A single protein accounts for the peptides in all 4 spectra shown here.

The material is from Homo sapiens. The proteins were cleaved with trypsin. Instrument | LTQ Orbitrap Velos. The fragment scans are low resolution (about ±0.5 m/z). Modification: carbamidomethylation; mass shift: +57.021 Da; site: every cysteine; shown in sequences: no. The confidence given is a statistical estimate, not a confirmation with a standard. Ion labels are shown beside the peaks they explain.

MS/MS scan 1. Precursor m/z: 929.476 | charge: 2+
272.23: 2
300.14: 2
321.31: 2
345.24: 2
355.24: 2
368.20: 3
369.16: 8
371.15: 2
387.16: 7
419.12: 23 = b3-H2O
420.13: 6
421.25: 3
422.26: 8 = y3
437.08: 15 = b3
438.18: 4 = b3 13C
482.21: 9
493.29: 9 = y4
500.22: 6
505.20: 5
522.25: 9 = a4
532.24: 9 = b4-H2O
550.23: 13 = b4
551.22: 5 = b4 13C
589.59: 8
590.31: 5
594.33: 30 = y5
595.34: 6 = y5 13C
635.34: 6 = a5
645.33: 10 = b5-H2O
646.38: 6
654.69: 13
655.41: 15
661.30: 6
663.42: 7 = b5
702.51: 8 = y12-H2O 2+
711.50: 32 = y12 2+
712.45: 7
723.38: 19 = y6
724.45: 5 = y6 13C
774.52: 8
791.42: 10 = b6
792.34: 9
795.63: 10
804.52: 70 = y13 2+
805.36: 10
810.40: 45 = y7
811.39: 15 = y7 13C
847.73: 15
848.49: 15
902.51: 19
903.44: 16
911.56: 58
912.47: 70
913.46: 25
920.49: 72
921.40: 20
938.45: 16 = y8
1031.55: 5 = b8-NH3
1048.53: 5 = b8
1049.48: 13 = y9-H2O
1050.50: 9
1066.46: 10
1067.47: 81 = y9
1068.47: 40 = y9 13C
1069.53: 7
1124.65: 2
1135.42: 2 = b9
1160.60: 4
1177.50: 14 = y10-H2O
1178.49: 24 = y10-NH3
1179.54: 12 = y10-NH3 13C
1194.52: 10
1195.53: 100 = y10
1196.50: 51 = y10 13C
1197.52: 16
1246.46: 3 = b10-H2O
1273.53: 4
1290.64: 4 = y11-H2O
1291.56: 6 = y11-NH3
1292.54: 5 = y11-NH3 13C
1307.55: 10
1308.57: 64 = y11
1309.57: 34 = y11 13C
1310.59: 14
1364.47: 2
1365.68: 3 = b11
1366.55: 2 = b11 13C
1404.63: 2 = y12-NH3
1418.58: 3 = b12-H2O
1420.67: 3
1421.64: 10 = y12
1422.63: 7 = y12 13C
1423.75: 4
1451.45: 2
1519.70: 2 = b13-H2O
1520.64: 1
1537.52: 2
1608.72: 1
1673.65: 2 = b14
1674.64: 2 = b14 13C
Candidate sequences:
  YSWLLQEQSETATK[Label:13C(6)15N(2)]R[Label:13C(6)15N(4)], 99%

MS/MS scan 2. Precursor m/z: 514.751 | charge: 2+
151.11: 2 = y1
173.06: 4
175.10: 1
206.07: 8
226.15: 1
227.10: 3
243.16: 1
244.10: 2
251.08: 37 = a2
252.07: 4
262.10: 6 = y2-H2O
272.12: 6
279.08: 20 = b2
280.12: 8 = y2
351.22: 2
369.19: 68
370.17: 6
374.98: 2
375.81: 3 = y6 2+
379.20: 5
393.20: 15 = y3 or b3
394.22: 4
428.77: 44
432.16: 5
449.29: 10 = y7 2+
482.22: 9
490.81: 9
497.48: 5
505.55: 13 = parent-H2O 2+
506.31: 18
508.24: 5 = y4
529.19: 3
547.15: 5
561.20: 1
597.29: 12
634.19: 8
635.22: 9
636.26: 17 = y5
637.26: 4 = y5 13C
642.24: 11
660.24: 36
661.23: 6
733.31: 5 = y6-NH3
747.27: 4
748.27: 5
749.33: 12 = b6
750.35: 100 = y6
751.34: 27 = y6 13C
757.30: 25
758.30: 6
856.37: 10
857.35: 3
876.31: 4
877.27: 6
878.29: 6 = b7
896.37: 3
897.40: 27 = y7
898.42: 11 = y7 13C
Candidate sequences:
  MFNQDIEK[Label:2H(4)], 90%

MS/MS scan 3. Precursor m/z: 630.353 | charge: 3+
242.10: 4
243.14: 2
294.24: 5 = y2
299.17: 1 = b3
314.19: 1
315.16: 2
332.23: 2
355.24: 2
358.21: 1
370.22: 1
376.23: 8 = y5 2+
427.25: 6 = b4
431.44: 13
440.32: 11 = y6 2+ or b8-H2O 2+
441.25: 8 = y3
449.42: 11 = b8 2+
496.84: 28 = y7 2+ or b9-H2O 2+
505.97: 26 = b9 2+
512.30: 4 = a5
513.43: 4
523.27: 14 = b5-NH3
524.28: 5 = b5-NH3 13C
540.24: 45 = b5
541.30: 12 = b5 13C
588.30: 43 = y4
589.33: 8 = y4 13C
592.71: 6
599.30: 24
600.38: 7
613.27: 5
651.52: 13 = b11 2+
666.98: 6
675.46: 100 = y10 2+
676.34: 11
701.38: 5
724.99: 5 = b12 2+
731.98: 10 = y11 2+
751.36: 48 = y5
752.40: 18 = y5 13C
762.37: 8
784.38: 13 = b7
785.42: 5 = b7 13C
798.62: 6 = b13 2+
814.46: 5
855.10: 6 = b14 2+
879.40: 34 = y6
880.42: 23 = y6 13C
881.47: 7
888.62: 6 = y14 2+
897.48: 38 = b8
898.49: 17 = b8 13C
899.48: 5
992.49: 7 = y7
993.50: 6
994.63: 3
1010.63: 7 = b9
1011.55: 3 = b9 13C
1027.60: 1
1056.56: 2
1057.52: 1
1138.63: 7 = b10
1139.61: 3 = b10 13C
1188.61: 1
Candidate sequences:
  LANQIPFIIQYFM[Oxidation]LR[Label:13C(6)], 99%

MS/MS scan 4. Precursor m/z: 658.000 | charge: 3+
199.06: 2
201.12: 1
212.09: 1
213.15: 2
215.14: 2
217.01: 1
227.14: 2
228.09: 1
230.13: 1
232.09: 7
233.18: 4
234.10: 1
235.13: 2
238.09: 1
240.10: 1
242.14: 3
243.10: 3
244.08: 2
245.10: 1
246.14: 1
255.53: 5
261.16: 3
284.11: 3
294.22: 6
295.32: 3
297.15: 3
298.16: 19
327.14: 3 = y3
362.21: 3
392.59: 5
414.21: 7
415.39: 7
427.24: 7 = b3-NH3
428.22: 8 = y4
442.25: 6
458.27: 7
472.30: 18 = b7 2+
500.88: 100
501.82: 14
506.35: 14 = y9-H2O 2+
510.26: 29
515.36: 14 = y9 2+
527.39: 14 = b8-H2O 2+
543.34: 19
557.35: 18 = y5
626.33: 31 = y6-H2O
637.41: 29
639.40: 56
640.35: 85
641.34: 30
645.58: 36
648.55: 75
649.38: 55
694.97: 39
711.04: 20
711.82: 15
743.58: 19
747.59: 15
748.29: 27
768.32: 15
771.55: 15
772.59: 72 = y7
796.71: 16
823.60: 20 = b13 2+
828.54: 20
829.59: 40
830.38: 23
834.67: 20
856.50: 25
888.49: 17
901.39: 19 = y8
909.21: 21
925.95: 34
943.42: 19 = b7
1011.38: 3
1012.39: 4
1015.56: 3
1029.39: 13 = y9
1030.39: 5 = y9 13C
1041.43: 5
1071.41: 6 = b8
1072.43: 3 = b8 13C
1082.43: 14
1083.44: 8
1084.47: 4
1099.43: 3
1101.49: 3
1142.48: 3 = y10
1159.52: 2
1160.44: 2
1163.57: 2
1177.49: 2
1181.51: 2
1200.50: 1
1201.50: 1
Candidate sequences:
  NR[Label:13C(6)15N(4)]YSWLLQEQSETATK[Label:13C(6)15N(2)], 99%

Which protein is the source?
Interferon-induced GTP-binding protein Mx2 (MX2, P20592).

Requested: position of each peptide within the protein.
MFNQDIEK (428-435), LANQIPFIIQYFMLR (641-655), NRYSWLLQEQSETATK (673-688), YSWLLQEQSETATKR (675-689).

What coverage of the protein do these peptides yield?
The covered part amounts to 40 of 715 residues (6%).